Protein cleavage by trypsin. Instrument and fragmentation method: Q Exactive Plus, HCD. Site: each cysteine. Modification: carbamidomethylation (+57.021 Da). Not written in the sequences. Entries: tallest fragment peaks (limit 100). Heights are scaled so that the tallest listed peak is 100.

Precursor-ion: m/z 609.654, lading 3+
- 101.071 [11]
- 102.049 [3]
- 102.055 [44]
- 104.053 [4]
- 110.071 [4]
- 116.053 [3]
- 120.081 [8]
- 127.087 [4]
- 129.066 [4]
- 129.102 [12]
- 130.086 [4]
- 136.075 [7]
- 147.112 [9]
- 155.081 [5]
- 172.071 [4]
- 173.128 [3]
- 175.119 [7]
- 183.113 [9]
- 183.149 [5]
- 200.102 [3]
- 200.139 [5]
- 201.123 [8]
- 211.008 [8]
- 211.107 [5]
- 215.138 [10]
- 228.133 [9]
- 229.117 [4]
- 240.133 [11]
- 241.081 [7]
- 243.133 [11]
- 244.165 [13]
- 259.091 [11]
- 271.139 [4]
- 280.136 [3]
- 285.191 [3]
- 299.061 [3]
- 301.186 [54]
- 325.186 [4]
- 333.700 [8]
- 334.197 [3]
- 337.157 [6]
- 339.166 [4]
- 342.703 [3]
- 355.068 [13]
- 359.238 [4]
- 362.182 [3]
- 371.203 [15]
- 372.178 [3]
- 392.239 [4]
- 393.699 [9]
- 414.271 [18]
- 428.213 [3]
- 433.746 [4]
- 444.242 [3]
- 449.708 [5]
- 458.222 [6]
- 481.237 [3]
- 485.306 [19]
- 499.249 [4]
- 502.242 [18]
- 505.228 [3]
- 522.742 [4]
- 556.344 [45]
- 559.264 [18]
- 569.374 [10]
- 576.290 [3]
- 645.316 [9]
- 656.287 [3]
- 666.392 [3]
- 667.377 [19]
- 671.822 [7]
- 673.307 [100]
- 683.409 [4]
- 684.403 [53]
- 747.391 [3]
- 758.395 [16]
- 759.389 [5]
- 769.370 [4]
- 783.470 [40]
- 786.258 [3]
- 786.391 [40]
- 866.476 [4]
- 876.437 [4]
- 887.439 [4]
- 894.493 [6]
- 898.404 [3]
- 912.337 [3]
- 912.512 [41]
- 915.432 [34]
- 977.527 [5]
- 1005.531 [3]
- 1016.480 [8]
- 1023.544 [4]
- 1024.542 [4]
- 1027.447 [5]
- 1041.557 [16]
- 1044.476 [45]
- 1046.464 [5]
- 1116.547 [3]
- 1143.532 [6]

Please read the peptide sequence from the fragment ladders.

The precursor ion at m/z 609.654 carries charge 3+, so its neutral mass is 1825.940 Da.

Series: y; read from: C-terminus; start: water plus a proton (19.018):
y1 147.112: +128.094 = K
y2 244.165: +97.053 = P
y3 301.186: +57.021 = G
y4 414.271: +113.085 = L/I
y5 485.306: +71.035 = A
y6 556.344: +71.038 = A
y7 684.403: +128.059 = Q
y8 783.470: +99.067 = V
y9 912.512: +129.042 = E
y10 1041.557: +129.045 = E
Gap between the last y ion and the whole peptide (MH+): 785.39 = an unread stretch

b series, N-terminal residue first, counted from a proton (1.007):
b? 371.203: +370.196 = an unread stretch
b? 502.242: +131.039 = M
b? 559.264: +57.022 = G
b? 673.307: +114.043 = N
b? 786.391: +113.084 = L/I
b? 915.432: +129.041 = E
b? 1044.476: +129.044 = E

Result: (370.196 Da)MGNLEEVQAALGPK, incomplete where a mass is shown. Each L may be isoleucine.

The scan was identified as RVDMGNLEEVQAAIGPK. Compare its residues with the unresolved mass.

370.196: RVD, 370.196 by calculation
Total: 1825.936 Da calculated, 1825.940 Da from the precursor.

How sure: 0.99
Interpreted peaks: imm Q = 101.071; imm E = 102.055; imm M = 104.053; b_2-NH3^2 = 120.081; internal GP-CO = 127.087; y_1-H2O = 129.102; y_1-NH3 = 130.086; y_1 = 147.112; internal GP = 155.081; internal GN = 172.071; internal QA = 200.102; internal NL-CO = 200.139; internal EV-CO = 201.123; internal EV-H2O = 211.107; internal LE-CO = 215.138; internal NL = 228.133; internal EV = 229.117; internal EE-H2O = 241.081; internal LE = 243.133; y_2 = 244.165; internal EE = 259.091; internal QAA = 271.139; b_5^2 = 280.136; y_3 = 301.186; b_6^2 = 337.157; y_7^2 = 342.703; b_3 = 371.203; internal LEE = 372.178; y_8^2 = 392.239; b_7^2 = 393.699; y_4 = 414.271; internal EVQA = 428.213; b_8-NH3^2 = 449.708; b_8^2 = 458.222; y_5 = 485.306; b_4 = 502.242; b_9^2 = 522.742; y_6 = 556.344; b_5 = 559.264; a_6 = 645.316; b_6-NH3 = 656.287; y_7-NH3 = 667.377; b_12^2 = 671.822; b_6 = 673.307; y_7 = 684.403; a_7 = 758.395; b_7-NH3 = 769.370; y_8 = 783.470; b_7 = 786.391; a_8 = 887.439; b_8-NH3 = 898.404; y_9 = 912.512; b_8 = 915.432; a_9 = 1016.480; y_10-H2O = 1023.544; y_10-H2O+i = 1024.542; b_9-NH3 = 1027.447; y_10 = 1041.557; b_9 = 1044.476